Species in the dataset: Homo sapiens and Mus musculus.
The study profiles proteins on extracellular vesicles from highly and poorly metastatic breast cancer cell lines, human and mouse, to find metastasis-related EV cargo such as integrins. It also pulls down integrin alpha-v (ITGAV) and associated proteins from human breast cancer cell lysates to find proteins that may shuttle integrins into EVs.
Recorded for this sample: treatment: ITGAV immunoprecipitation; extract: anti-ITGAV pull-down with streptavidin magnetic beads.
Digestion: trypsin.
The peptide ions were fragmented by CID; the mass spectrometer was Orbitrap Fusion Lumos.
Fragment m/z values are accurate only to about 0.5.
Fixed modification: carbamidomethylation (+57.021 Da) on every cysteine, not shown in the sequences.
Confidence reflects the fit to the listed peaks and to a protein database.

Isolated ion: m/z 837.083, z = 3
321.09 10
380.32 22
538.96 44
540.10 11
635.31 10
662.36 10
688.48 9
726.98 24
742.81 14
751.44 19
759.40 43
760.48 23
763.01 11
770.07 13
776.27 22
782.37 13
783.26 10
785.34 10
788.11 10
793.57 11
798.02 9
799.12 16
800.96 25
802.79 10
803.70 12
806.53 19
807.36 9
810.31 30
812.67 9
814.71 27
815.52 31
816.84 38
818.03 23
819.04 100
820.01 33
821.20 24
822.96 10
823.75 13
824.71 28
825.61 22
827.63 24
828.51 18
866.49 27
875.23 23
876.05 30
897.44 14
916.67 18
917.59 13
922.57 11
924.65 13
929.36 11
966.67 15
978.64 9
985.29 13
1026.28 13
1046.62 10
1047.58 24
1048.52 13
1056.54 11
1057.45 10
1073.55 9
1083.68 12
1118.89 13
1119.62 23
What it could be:
1) ADSSDWTHVLQDPVAAGAGDAGLKK (prob. 0.75)
Peak identities:
321.09 10 n/a
380.32 22 n/a
538.96 44 n/a
540.10 11 n/a
635.31 10 y14++
662.36 10 b6
688.48 9 y7
726.98 24 b13++
742.81 14 n/a
751.44 19 n/a
759.40 43 y8
760.48 23 y8 13C
763.01 11 n/a
770.07 13 n/a
776.27 22 b14++
782.37 13 n/a
783.26 10 n/a
785.34 10 n/a
788.11 10 n/a
793.57 11 n/a
798.02 9 n/a
799.12 16 n/a
800.96 25 n/a
802.79 10 n/a
803.70 12 n/a
806.53 19 n/a
807.36 9 n/a
810.31 30 n/a
812.67 9 n/a
814.71 27 n/a
815.52 31 n/a
816.84 38 n/a
818.03 23 n/a
819.04 100 n/a
820.01 33 n/a
821.20 24 n/a
822.96 10 n/a
823.75 13 n/a
824.71 28 n/a
825.61 22 n/a
827.63 24 n/a
828.51 18 n/a
866.49 27 n/a
875.23 23 n/a
876.05 30 b17++
897.44 14 n/a
916.67 18 n/a
917.59 13 n/a
922.57 11 n/a
924.65 13 y19++
929.36 11 n/a
966.67 15 n/a
978.64 9 n/a
985.29 13 n/a
1026.28 13 n/a
1046.62 10 n/a
1047.58 24 n/a
1048.52 13 n/a
1056.54 11 n/a
1057.45 10 n/a
1073.55 9 n/a
1083.68 12 n/a
1118.89 13 y22++
1119.62 23 n/a